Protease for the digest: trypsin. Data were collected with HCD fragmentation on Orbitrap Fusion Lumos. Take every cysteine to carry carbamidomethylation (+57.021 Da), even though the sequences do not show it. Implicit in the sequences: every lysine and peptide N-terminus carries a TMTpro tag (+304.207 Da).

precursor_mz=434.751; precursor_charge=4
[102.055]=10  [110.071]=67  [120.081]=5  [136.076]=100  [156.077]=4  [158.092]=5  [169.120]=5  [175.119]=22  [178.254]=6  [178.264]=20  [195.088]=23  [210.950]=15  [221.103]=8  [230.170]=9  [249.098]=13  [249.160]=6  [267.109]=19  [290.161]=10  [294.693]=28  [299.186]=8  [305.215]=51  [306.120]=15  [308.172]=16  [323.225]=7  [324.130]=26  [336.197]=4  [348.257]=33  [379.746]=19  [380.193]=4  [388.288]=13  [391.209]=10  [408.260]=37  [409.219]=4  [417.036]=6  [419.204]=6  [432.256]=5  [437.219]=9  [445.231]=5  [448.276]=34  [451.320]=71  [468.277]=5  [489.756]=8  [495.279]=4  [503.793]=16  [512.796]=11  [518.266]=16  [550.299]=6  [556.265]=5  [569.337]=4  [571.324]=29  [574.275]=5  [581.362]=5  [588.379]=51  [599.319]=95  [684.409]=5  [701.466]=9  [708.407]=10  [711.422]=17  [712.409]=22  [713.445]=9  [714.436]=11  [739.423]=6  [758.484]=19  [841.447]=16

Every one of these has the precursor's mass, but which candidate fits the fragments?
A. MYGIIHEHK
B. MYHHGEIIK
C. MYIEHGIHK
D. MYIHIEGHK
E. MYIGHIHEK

Result: C, MYIEHGIHK. b and y ions matched in the spectrum: 5 for A, 4 for B, 15 for C, 7 for D and 5 for E.

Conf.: 0.99
Interpreted peaks: 102.06 immonium E; 110.07 immonium H; 136.08 immonium Y; 195.09 int HG; 249.10 int EH-H2O; 267.11 int EH; 294.69 y2²⁺; 299.19 y5³⁺; 305.22 cleaved tag; 306.12 int EHG-H2O; 308.17 int HGI; 324.13 int EHG; 379.75 y4²⁺; 380.19 int IEH; 408.26 a1; 445.23 int HGIH; 448.28 y5²⁺; 451.32 y1; 489.76 b5²⁺; 503.79 y6-H2O²⁺; 512.80 y6²⁺; 518.27 b6²⁺; 569.34 y7²⁺; 571.32 a2; 588.38 y2; 599.32 b2; 684.41 a3; 701.47 y3; 712.41 b3; 758.48 y4; 841.45 b4